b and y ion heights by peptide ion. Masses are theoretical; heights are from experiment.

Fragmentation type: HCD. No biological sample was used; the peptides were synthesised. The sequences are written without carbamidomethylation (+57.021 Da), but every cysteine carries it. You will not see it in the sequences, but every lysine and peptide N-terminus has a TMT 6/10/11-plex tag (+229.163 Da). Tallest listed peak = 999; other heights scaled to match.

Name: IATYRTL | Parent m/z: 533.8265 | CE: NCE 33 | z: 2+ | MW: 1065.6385
132.102;180 y1
233.150;350 y2
343.254;350 b1
389.251;50 y3
414.291;220 b2
417.755;999 b5++
468.279;350 b6++
515.339;480 b3
653.362;140 y5
678.402;270 b4
724.399;699 y6

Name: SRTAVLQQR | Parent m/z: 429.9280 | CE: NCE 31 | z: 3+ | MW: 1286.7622
175.119;759 y1
237.155;190 b2++
287.679;80 b3++
303.178;180 y2
323.198;100 b4++
372.732;310 b5++
429.274;929 b6++
431.236;450 y3
493.303;609 b7++
544.320;999 y4
557.333;599 b8++
643.389;370 y5
714.426;210 y6
744.457;90 b5
815.473;250 y7
985.599;60 b7

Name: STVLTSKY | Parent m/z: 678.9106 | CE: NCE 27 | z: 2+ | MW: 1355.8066
317.202;300 b1
418.250;300 b2
517.318;599 b3
539.339;180 y2
588.374;999 b7++
626.371;370 y3
630.402;619 b4
727.419;759 y4
731.450;380 b5
818.482;140 b6
840.503;689 y5
939.571;280 y6
1040.619;360 y7

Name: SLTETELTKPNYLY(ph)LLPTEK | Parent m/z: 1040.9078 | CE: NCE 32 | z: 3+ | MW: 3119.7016
317.202;60 b1
376.276;330 y1
430.286;80 b2
505.318;100 y2
531.334;50 b3
660.377;110 b4
703.419;999 y4
731.432;729 b9++
761.424;50 b5
779.958;50 b10++
816.503;180 y5
836.980;220 b11++
890.467;110 b6
918.511;180 b12++
929.587;70 y6
975.053;230 b13++
1003.551;80 b7
1009.062;330 y12++
1096.568;290 b14++
1104.599;80 b8
1116.128;60 y14++
1153.110;250 b15++
1172.617;90 y7
1209.652;360 b16++
1285.701;90 y8
1448.764;60 y9
1461.856;110 b9
1659.860;80 y11

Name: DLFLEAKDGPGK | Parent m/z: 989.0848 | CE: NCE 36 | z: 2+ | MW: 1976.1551
345.197;290 b1
376.276;310 y1
458.281;220 b2
530.350;170 y3
565.850;130 y7++
587.371;999 y4
605.350;280 b3
686.914;50 y9++
695.903;240 b8++
702.398;130 y5
718.434;140 b4
760.448;60 y10++
816.990;180 y11++
847.476;230 b5
918.513;120 b6
1059.656;70 y6
1130.693;150 y7
1259.736;160 y8
1275.771;120 b7
1372.820;140 y9
1390.798;480 b8
1447.820;40 b9
1519.888;50 y10
1632.973;40 y11

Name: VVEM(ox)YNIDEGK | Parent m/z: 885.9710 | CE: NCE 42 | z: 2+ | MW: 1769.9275
329.239;999 b1
376.276;170 y1
428.307;450 b2
433.297;420 y2
557.350;529 b3
562.340;370 y3
677.367;160 y4
704.385;20 b4
790.451;60 y5
904.494;60 y6
981.491;10 b6
1067.557;50 y7

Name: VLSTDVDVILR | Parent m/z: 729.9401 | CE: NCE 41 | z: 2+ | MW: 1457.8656
175.119;809 y1
288.203;130 y2
329.239;639 b1
401.287;100 y3
442.323;270 b2
500.355;999 y4
529.355;150 b3
615.382;60 y5
630.402;70 b4
714.451;410 y6
745.429;500 b5
829.478;40 y7
844.498;60 b6
930.525;40 y8
959.525;639 b7
1017.557;120 y9
1058.593;130 b8
1130.642;180 y10
1171.677;20 b9

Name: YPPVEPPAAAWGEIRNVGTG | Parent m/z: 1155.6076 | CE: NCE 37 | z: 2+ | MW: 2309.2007
393.234;999 b1
490.286;100 b2
686.407;70 b4
699.860;40 y14++
716.405;170 y7
748.386;330 y15++
815.450;230 b5
902.469;70 y9
959.495;360 y19++
1088.548;90 y10
1159.585;110 y11
1230.623;60 y12
1301.660;60 y13
1398.712;170 y14
1495.765;719 y15
1624.808;120 y16
1820.929;60 y18
1917.982;110 y19